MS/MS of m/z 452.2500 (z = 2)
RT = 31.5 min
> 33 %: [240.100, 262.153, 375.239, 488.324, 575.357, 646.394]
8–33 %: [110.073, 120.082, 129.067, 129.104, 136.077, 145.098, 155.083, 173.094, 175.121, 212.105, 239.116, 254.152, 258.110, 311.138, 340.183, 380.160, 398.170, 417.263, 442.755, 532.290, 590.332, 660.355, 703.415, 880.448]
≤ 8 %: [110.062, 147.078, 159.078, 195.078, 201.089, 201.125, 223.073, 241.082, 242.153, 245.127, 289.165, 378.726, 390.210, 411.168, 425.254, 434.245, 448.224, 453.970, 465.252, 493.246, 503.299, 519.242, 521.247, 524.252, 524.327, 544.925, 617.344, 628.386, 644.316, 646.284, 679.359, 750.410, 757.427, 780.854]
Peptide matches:
1. Q(deam)QASIISR (85%)
2. QQ(deam)ASIISR (10%)
The fragments leave the site open.
Formula: C37H66N12O14
Matched intensity: 53%
Bond coverage: 6 of 7
Protein: Intraflagellar transport protein 81 homolog (IFT81, Q8WYA0)
Residues: 346-353
Organism: Homo sapiens
Measured neutral mass: 902.485 Da
Order not fixed by the main ion series: Q1-Q2
Peak assignments (first sequence): 175.121 is y1, 262.153 is y2, 375.239 is y3, 488.324 is y4, 575.357 is y5, 646.394 is y6, 258.110 is b2, 245.127 is y2-17, 628.386 is y6-18, 757.427 is y7-17, 378.726 is y7-18^2, 240.100 is b2-18, 241.082 is b2-17, 311.138 is b3-18, 398.170 is b4-18, 159.078 is int. AS, 201.125 is int. SI

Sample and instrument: This sample is of Homo sapiens origin. Enzyme: trypsin. MS/MS fragmentation: HCD.